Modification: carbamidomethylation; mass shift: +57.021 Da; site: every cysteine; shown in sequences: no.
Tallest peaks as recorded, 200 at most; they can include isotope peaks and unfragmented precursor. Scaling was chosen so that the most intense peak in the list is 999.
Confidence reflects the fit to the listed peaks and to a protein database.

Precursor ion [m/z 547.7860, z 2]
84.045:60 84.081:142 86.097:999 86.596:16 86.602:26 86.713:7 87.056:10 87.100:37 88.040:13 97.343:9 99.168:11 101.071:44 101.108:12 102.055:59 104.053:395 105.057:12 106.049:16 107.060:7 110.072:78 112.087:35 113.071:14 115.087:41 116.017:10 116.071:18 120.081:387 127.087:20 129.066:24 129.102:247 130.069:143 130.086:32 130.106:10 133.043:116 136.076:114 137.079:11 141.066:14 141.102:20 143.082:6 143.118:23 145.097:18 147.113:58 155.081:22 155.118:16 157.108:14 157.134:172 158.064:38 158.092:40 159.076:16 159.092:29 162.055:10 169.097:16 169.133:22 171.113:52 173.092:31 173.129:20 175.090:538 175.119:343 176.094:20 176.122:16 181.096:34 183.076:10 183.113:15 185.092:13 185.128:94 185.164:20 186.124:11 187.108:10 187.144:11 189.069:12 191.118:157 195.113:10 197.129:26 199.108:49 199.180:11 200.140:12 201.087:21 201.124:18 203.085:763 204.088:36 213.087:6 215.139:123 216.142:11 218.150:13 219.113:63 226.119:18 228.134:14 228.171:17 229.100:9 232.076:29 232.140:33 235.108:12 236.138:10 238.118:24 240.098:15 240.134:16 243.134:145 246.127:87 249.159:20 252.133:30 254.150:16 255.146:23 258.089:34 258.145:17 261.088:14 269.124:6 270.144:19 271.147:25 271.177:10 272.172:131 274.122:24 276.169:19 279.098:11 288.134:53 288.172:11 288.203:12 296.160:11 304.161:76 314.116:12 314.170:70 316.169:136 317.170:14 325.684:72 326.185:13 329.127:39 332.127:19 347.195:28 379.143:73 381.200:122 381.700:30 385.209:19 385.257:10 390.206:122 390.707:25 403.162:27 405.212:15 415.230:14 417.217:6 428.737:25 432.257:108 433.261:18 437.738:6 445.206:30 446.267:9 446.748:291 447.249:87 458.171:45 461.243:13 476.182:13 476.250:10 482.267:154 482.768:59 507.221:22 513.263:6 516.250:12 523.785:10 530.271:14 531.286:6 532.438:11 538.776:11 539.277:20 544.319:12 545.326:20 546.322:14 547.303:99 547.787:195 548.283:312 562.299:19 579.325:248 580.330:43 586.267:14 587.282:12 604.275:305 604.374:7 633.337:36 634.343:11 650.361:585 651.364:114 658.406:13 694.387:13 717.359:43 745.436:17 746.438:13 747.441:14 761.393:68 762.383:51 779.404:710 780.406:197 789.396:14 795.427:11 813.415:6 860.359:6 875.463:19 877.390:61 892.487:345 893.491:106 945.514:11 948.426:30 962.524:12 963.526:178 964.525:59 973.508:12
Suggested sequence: MAIEAFKER
Chance of being right: 99%
Mods: none
Mass error: -1.4 ppm
Bond coverage: 8 of 8
Fragment annotation: {"175.119": "y1", "304.161": "y2", "432.257": "y3", "579.325": "y4", "650.361": "y5", "325.684": "y5^2", "779.404": "y6", "390.206": "y6^2", "892.487": "y7", "446.748": "y7^2", "963.526": "y8", "482.267": "y8^2", "203.085": "b2", "316.169": "b3", "516.250": "b5", "157.108": "y1-H2O", "158.092": "y1-NH3", "415.230": "y3-NH3", "562.299": "y4-NH3", "633.337": "y5-NH3", "761.393": "y6-H2O", "762.383": "y6-NH3", "381.200": "y6-H2O^2", "875.463": "y7-NH3", "437.738": "y7-H2O^2", "945.514": "y8-H2O", "175.090": "a2", "288.172": "a3", "538.776": "p-H2O^2", "539.277": "p-NH3^2", "547.787": "p^2", "157.134": "internal AI-CO", "173.092": "internal EA-CO", "183.076": "internal EA-H2O", "185.128": "internal AI", "201.087": "internal EA", "215.139": "internal IE-CO", "240.134": "internal KE-H2O", "243.134": "internal IE", "258.145": "internal KE", "276.169": "internal FK", "296.160": "internal AIE-H2O", "314.170": "internal AIE", "385.209": "internal AIEA", "405.212": "internal FKE", "476.250": "internal EAFK", "84.045": "imm. E-H2O", "84.081": "imm. K-NH3", "86.097": "imm. L/I", "101.108": "imm. K", "102.055": "imm. E", "104.053": "imm. M", "112.087": "imm. R-NH3", "120.081": "imm. F", "105.057": "imm. M 13C", "176.094": "a2 13C", "176.122": "y1 13C", "204.088": "b2 13C", "216.142": "internal IE-CO 13C", "317.170": "b3 13C", "326.185": "y5^2 13C", "381.700": "y6-H2O^2 13C", "390.707": "y6^2 13C", "433.261": "y3 13C", "447.249": "y7^2 13C", "482.768": "y8^2 13C", "580.330": "y4 13C", "634.343": "y5-NH3 13C", "651.364": "y5 13C", "780.406": "y6 13C", "893.491": "y7 13C", "964.525": "y8 13C"}
Probable co-eluting peptide: FACIPCAEK (2+), giving y1 147.113, b2 219.113, y3 347.195, b3 379.143, y4 507.221, y5 604.275, y6 717.359, y7 877.390, y8 948.426

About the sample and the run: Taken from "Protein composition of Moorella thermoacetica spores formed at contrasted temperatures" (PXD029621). In terms of species, the sample is from Moorella thermoacetica ATCC 39073. Sample conditions: strain: ATCC 39073; material: spores; treatment: sporulation at 55 °C; medium: meat liver agar; extract: total spore protein extract. Protease: trypsin. How were the spectra acquired? On Exactive Plus, using HCD.